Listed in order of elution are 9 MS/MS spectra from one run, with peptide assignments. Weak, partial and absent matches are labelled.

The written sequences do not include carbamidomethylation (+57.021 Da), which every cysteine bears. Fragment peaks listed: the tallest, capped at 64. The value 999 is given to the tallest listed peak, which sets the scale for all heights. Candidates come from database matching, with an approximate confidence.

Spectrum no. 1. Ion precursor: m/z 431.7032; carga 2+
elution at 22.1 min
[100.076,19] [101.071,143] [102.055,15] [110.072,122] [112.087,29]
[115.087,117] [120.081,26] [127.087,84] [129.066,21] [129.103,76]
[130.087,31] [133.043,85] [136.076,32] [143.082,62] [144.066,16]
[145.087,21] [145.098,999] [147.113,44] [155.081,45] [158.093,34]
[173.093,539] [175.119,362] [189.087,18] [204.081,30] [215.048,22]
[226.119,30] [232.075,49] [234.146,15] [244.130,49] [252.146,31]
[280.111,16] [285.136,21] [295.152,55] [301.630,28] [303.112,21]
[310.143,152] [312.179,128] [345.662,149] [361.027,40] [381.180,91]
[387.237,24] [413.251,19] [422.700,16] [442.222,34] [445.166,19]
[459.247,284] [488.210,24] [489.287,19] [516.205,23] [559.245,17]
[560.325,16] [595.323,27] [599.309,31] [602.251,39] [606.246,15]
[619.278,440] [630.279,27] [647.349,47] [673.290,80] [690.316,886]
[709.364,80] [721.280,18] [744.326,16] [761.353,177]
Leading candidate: TAACFHR
Match confidence: 99%
Formula: C36H55N13O10S
Theoretical neutral mass: 861.3916 Da
Explained intensity: 84%
Backbone bonds with an ion: 6 of 6
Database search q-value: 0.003
Observed mass: 861.392 Da
Assignments: imm. H at 110.072, imm. R-NH3 at 112.087, AA-CO internal at 115.087, imm. F at 120.081, imm. C(cam) at 133.043, AA internal at 143.082, a2 at 145.098, b2-H2O at 155.081, y1-NH3 at 158.093, b2 at 173.093, y1 at 175.119, AC-CO internal at 204.081, b3-H2O at 226.119, AC internal at 232.075, b3 at 244.130, FH internal at 285.136, y2-NH3 at 295.152, y4-NH3(2+) at 301.630, AAC internal at 303.112, y4(2+) at 310.143, y2 at 312.179, y5(2+) at 345.662, y6(2+) at 381.180, prec-H2O(2+) at 422.700, y3-NH3 at 442.222, CFH internal at 445.166, y3 at 459.247, ACFH internal at 516.205, y4-NH3 at 602.251, y4 at 619.278, y5-NH3 at 673.290, y5 at 690.316, y6-NH3 at 744.326, y6 at 761.353

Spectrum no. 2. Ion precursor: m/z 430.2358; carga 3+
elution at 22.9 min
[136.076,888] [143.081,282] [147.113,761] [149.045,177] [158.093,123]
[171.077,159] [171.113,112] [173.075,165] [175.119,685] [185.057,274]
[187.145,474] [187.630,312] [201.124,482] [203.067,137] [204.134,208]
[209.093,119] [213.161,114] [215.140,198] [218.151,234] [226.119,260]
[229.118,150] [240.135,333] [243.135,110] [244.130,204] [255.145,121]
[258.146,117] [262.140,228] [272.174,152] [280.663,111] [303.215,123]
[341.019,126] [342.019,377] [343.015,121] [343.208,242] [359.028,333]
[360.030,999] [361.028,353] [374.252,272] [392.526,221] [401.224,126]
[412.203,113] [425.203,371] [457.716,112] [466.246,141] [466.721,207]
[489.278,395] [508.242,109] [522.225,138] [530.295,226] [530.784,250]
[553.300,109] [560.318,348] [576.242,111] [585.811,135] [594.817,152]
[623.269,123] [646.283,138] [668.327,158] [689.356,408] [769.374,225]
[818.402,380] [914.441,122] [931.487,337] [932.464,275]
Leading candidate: VEKLEEADAKR via the M+1 peak
Match confidence: 99%
Formula: C54H94N16O20
Theoretical neutral mass: 1286.6830 Da
Explained intensity: 31%
Backbone bonds with an ion: 10 of 10
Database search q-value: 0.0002
Protein match: Clathrin heavy chain (100233163, B7XFU6)
Organism: Bombyx mori
Observed mass: 1287.686 Da (M+1 peak)
Assignments: y1-NH3 at 158.093, y1 at 175.119, y3(2+) at 187.630, a2 at 201.124, b2 at 229.118, y5(2+) at 280.663, y2 at 303.215, y3 at 374.252, y8(2+) at 466.246, y4 at 489.278, y9(2+) at 530.295, y5 at 560.318, y10-H2O(2+) at 585.811, y10(2+) at 594.817, y6 at 689.356, y7 at 818.402, b8 at 914.441, y8 at 931.487

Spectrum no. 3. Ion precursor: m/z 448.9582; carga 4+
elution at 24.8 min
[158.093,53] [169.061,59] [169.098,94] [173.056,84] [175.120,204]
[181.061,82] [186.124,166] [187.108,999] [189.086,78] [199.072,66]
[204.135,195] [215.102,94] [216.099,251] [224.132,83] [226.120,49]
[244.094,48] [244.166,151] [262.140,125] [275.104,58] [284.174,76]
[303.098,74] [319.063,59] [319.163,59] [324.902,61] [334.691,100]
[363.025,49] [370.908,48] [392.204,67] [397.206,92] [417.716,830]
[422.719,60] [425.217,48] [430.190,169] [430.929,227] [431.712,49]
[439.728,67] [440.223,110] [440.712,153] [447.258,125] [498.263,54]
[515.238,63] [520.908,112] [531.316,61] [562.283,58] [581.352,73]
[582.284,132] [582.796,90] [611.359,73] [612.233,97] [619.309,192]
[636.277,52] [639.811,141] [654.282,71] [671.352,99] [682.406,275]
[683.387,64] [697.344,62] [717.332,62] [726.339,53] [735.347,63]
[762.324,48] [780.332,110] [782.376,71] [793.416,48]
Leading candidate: DVQGDDGRPAYGDGKDK
Match confidence: 99%
Formula: C73H113N23O30
Theoretical neutral mass: 1791.8024 Da
Explained intensity: 28%
Backbone bonds with an ion: 8 of 16
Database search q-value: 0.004
Observed mass: 1791.804 Da
Assignments: a2 at 187.108, b2 at 215.102, y4(2+) at 224.132, y2 at 262.140, y4 at 447.258, y5 at 562.283, y11(2+) at 582.284, b6-H2O at 612.233, y6 at 619.309, y12(2+) at 639.811, y7 at 782.376

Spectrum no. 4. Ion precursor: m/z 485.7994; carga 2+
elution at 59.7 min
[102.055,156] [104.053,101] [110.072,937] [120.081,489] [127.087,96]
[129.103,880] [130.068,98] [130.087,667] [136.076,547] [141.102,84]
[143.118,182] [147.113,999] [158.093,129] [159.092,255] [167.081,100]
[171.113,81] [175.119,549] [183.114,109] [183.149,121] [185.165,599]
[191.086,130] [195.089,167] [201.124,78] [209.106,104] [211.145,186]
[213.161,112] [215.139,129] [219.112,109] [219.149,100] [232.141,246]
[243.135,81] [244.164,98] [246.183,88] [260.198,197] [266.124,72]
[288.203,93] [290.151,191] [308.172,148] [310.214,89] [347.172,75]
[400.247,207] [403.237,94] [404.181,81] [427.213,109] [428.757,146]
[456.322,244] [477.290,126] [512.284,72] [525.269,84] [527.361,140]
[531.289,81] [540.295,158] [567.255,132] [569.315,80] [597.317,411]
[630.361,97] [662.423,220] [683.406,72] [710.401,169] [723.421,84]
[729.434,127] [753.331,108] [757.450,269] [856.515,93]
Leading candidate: IGHAFALIK via the M+1 peak
Match confidence: 99%
Formula: C47H76N12O10
Theoretical neutral mass: 968.5807 Da
Explained intensity: 51%
Backbone bonds with an ion: 6 of 8
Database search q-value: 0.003
Protein match: Adenosine deaminase (A0A8R2R078)
Organism: Bombyx mori
Observed mass: 969.584 Da (M+1 peak)
Assignments: imm. H at 110.072, imm. F at 120.081, y1-H2O at 129.103, y1-NH3 at 130.087, a2 at 143.118, y1 at 147.113, b2 at 171.113, GH internal at 195.089, HA internal at 209.106, AF internal at 219.112, y2 at 260.198, GHA internal at 266.124, AFA internal at 290.151, b3 at 308.172, y7(2+) at 400.247, b8-H2O(2+) at 403.237, HAFA internal at 427.213, y8(2+) at 428.757, b6 at 597.317, y6 at 662.423, b7 at 710.401, y8 at 856.515

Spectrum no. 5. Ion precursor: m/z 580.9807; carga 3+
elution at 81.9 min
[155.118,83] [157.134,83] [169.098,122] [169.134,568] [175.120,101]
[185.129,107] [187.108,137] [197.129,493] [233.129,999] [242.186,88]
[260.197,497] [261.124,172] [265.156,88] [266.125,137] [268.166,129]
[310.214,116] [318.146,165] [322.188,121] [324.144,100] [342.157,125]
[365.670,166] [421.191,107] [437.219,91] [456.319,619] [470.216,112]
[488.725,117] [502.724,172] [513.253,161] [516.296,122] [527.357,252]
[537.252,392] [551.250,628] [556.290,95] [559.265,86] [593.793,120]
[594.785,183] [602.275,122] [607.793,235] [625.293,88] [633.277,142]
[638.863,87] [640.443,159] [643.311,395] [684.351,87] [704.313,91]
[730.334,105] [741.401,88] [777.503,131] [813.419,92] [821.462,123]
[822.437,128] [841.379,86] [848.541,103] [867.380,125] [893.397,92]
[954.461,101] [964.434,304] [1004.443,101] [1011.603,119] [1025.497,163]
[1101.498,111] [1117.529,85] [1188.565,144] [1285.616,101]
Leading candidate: PYGFHQYAHLAPVIK
Match confidence: 99%
Formula: C85H121N21O19
Theoretical neutral mass: 1739.9148 Da
Explained intensity: 68%
Backbone bonds with an ion: 12 of 14
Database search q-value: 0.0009
Protein match: Putative cuticle protein (BmorCPH20, C0H6H6)
Organism: Bombyx mori
Observed mass: 1739.920 Da
Assignments: LA-CO internal at 157.134, AP internal at 169.098, PV-CO internal at 169.134, LA internal at 185.129, PV internal at 197.129, a2 at 233.129, y2-H2O at 242.186, y2 at 260.197, b2 at 261.124, HQ internal at 266.125, APV internal at 268.166, PVI internal at 310.214, b3 at 318.146, AHL internal at 322.188, GFH internal at 342.157, b6(2+) at 365.670, y4 at 456.319, GFHQ internal at 470.216, y5 at 527.357, b9(2+) at 551.250, b5 at 602.275, b10(2+) at 607.793, y11(2+) at 638.863, y6 at 640.443, b11(2+) at 643.311, b6 at 730.334, y7 at 777.503, y14(2+) at 822.437, y8 at 848.541, b7 at 893.397, b8 at 964.434, y9 at 1011.603, b9 at 1101.498, b11 at 1285.616

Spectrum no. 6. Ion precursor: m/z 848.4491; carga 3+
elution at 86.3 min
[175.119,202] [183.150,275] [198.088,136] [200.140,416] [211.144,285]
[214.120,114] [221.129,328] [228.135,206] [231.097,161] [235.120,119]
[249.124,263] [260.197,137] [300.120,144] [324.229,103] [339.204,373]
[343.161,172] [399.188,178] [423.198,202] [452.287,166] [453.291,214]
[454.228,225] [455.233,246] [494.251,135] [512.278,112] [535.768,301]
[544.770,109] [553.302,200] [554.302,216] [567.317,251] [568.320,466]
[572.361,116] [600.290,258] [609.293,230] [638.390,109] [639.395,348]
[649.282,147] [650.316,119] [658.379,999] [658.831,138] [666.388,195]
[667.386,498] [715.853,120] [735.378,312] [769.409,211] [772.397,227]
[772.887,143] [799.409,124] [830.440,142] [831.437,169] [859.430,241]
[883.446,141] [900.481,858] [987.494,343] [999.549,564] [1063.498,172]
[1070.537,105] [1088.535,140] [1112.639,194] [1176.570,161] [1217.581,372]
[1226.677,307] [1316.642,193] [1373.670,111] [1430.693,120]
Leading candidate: TSPHPEPLQTEVNLVNQPSDVLK via the M+1 peak
Match confidence: 99%
Formula: C111H180N30O38
Theoretical neutral mass: 2541.3075 Da
Explained intensity: 63%
Backbone bonds with an ion: 12 of 22
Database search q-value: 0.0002
Protein match: RNA transcription, translation and transport factor protein (A0A8R1WPY2)
Organism: Bombyx mori
Observed mass: 2542.325 Da (M+1 peak)
Assignments: PL-CO internal at 183.150, NL-CO internal at 200.140, PL internal at 211.144, VN internal at 214.120, NL internal at 228.135, TE internal at 231.097, PH internal at 235.120, y2 at 260.197, PSD internal at 300.120, PLQ internal at 339.204, EVN internal at 343.161, PSDV internal at 399.188, b4 at 423.198, b9(2+) at 494.251, b10-H2O(2+) at 535.768, b10(2+) at 544.770, b11-H2O(2+) at 600.290, b11(2+) at 609.293, b6 at 649.282, b12-NH3(2+) at 650.316, y6 at 658.379, b12(2+) at 658.831, b13(2+) at 715.853, y7-NH3 at 769.409, b14(2+) at 772.397, a8 at 831.437, b8 at 859.430, y8-NH3 at 883.446, y8 at 900.481, b9 at 987.494, y9 at 999.549, b10-H2O at 1070.537, b10 at 1088.535, y10 at 1112.639, b11 at 1217.581, y11 at 1226.677, b12 at 1316.642, b13 at 1430.693

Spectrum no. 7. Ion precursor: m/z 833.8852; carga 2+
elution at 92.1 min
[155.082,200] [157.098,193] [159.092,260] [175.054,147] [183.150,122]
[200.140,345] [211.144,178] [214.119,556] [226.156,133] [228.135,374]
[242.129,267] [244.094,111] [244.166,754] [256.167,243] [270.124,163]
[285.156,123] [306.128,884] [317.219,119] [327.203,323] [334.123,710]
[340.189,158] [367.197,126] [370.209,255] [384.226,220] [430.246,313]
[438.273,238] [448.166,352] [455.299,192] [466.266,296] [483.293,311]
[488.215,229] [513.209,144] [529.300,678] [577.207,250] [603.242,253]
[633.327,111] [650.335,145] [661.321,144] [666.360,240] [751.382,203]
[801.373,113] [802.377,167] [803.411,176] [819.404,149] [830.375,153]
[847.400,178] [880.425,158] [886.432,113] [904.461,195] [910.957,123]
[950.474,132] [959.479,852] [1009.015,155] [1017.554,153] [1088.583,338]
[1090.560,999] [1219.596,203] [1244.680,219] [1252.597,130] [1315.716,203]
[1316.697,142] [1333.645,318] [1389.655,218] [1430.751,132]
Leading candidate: M[Oxidation]WNEPLETGYWPK
Match confidence: 80%
Alternative assignments: MW[Oxidation]NEPLETGYWPK 15%
Observed mass: 1665.756 Da
Assignments (top candidate): imm. W at 159.092, y2-H2O at 226.156, y2 at 244.166, b2-CH4SO at 270.124, a2 at 306.128, b2 at 334.123, EPL internal at 340.189, y3 at 430.246, b3 at 448.166, b4-CH4SO at 513.209, b4 at 577.207, y5 at 650.335, PLETGY internal at 661.321, y6 at 751.382, y7 at 880.425, y9 at 1090.560, y10 at 1219.596, y11 at 1333.645

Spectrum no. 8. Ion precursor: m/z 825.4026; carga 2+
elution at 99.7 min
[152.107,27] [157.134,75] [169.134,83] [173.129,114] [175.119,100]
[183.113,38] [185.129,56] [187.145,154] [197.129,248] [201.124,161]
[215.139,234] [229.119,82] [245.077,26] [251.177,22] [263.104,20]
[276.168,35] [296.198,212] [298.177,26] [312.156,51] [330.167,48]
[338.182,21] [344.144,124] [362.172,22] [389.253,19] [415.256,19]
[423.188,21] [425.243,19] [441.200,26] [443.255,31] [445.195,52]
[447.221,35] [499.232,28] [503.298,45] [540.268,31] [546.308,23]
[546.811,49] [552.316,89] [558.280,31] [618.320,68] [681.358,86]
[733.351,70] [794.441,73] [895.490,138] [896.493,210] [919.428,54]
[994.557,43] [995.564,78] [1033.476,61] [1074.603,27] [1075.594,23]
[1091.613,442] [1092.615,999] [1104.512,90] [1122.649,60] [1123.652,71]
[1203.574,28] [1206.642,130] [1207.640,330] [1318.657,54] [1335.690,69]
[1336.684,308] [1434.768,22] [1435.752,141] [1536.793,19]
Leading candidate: AIFDVANWN[Deamidated]DISQR
Match confidence: 90%
Formula: C73H108N20O24
Theoretical neutral mass: 1648.7845 Da
Explained intensity: 11%
Backbone bonds with an ion: 9 of 13
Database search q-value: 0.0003
Observed mass: 1648.791 Da
Assignments: a2 at 157.134, y1 at 175.119, b2 at 185.129, b4 at 447.221, y4 at 503.298, y5 at 618.320, y6 at 733.351, y7 at 919.428, y8 at 1033.476, y9 at 1104.512, y10 at 1203.574

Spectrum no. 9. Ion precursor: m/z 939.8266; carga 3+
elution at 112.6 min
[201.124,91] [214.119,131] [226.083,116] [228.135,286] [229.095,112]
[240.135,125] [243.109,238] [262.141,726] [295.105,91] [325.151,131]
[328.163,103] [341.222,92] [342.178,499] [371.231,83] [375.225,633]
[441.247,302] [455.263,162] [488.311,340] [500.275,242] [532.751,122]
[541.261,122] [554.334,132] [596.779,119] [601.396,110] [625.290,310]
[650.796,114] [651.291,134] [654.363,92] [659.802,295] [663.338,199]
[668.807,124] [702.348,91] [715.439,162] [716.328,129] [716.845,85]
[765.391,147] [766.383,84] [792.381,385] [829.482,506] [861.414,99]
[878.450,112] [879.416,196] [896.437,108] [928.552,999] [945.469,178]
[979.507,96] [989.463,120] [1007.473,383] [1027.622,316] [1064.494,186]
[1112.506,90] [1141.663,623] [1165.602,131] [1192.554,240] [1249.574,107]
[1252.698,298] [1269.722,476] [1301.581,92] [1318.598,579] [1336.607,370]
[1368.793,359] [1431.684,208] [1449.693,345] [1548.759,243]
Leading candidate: [Acetyl]-KSLEYESQGQGSIVQNVVNNLIIDK
Match confidence: 80%
Observed mass: 2816.458 Da
Assignments: SL internal at 201.124, NV internal at 214.119, VQ internal at 228.135, NN internal at 229.095, b2-H2O at 240.135, QN internal at 243.109, y2 at 262.141, VNN internal at 328.163, IVQ internal at 341.222, VQN internal at 342.178, b3 at 371.231, y3 at 375.225, VQNV internal at 441.247, IVQN internal at 455.263, y4 at 488.311, b4 at 500.275, b9(2+) at 532.751, b10(2+) at 596.779, y5 at 601.396, b11(2+) at 625.290, b12-H2O(2+) at 659.802, b5 at 663.338, b12(2+) at 668.807, y6 at 715.439, b6 at 792.381, y7 at 829.482, b7 at 879.416, y8 at 928.552, b17(2+) at 945.469, b8-H2O at 989.463, b8 at 1007.473, y9 at 1027.622, b9 at 1064.494, y10 at 1141.663, b10 at 1192.554, b11 at 1249.574, y11-NH3 at 1252.698, y11 at 1269.722, b12-H2O at 1318.598, b12 at 1336.607, y12 at 1368.793, b13-H2O at 1431.684, b13 at 1449.693, b14 at 1548.759

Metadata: The sample comes from Bombyx mori. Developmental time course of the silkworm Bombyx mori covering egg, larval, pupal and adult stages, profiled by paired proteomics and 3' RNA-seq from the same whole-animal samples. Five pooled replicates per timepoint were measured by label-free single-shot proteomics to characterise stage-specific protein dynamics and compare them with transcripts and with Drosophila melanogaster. Sample details: material: whole animal; time: pupa, day 3 post-pupation; stage: pupa. The proteins had been digested by trypsin. Fragmentation was carried out by HCD, with Orbitrap Exploris 480 as the instrument.